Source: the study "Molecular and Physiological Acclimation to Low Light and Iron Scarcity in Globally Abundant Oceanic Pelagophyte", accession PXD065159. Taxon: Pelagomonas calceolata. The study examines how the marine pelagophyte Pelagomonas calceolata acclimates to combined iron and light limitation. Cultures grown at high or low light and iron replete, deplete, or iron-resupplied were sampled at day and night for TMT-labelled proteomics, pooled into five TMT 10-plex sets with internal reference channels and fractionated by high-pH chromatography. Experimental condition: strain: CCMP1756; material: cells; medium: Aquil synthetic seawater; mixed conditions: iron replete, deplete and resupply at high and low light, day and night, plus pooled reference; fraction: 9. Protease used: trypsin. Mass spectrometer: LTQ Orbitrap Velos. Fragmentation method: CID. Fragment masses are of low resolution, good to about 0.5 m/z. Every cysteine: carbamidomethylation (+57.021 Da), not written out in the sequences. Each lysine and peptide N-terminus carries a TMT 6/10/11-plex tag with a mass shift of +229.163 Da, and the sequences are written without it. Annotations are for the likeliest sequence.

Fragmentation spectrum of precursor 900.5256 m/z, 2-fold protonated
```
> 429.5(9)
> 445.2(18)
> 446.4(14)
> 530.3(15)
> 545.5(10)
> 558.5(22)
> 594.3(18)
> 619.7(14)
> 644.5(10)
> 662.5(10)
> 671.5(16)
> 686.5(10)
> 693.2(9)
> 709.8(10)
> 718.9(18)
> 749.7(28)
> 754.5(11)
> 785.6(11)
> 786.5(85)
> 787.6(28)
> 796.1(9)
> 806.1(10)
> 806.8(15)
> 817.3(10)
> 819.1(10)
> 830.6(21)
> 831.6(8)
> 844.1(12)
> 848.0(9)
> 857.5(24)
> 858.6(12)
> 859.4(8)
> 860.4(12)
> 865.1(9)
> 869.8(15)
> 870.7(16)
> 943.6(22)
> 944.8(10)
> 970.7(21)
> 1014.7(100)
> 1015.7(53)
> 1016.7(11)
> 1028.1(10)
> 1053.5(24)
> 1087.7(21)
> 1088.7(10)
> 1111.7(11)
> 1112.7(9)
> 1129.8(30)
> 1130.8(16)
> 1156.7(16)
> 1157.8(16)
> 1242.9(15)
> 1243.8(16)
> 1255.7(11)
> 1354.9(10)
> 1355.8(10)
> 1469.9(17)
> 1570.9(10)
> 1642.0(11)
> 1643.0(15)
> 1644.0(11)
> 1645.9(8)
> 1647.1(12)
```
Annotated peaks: y_4 at 446.4, y_5 at 545.5, y_6 at 644.5, y_8 at 830.6, y_9 at 943.6, y_10 at 1014.7, y_11 at 1129.8, y_12 at 1242.9, y_13 at 1355.8, y_14 at 1469.9, b_2 at 445.2, b_3 at 558.5, b_4 at 671.5, b_5 at 786.5, b_6 at 857.5, b_7 at 970.7, b_9 at 1156.7, b_10 at 1255.7, b_11 at 1354.9, y_11-H2O at 1111.7, a_3 at 530.3, b_5 13C at 787.6, y_8 13C at 831.6, b_6 13C at 858.6, y_9 13C at 944.8, y_10 13C at 1015.7, y_11 13C at 1130.8
Peptide matches:
- TNLLDALGEVVTLGR (99%)
Mods: only the fixed ones
Monoisotopic mass: 1799.0356 Da
Intensity explained: 57%
Bond coverage: 10 of 14
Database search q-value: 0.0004
Protein match: Uncharacterized protein (PCAL00307_LOCUS10075, A0A7S4E6Z1)
Measured neutral mass: 1799.037 Da
Order not shown by the fragments: G8-E9, T12-R15